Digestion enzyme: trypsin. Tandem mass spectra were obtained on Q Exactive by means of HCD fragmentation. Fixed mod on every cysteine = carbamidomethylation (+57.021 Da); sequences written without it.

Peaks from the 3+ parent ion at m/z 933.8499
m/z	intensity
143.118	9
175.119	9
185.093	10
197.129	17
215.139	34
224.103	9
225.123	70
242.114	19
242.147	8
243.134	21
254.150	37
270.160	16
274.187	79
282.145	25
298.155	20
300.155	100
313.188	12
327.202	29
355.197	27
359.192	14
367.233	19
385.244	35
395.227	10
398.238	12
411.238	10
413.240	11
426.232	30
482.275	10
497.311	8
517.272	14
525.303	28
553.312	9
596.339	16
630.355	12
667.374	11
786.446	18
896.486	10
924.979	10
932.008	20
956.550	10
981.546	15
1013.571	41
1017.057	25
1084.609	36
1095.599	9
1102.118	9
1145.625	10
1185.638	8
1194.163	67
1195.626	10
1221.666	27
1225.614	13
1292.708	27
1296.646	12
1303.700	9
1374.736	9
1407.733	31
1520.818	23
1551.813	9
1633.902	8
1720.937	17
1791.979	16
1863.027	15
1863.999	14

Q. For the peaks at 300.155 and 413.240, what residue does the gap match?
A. The two peaks differ by 113.085; this matches leucine or isoleucine (L/I), residue mass 113.084.

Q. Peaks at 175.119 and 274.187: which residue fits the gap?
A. The peaks are 99.068 apart, matching valine (V) with residue mass 99.068.

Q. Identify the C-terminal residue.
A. R, arginine.

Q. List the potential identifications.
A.
1. ELGLPSGIAVAASLIDAHAGGLGVIGADVR, 99%

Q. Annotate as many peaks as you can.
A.
175.119,y1
185.093,internal PS
215.139,a2
224.103,internal PSG-H2O
225.123,b2-H2O
242.114,internal PSG
243.134,b2
274.187,y2
282.145,b3-H2O
300.155,b3
313.188,internal AVAA
327.202,internal GLGV
355.197,internal GLPS
385.244,a4
395.227,b4-H2O
413.240,b4
426.232,internal PSGIA
517.272,y5
525.303,internal PSGIAV
630.355,y6
786.446,y8
896.486,y19(2+)
932.008,y20(2+)
956.550,y10
981.546,y21(2+)
1013.571,y11
1017.057,y22(2+)
1084.609,y12
1102.118,y24(2+)
1145.625,y25(2+)
1185.638,y26-NH3(2+)
1194.163,y26(2+)
1221.666,y13
1292.708,y14
1407.733,y15
1520.818,y16
1633.902,y17
1720.937,y18
1791.979,y19
1863.027,y20

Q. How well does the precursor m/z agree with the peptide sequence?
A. Referenced to the computed m/z of 933.8503, the error is -0.4 ppm.

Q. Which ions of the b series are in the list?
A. b2, b3 and b4.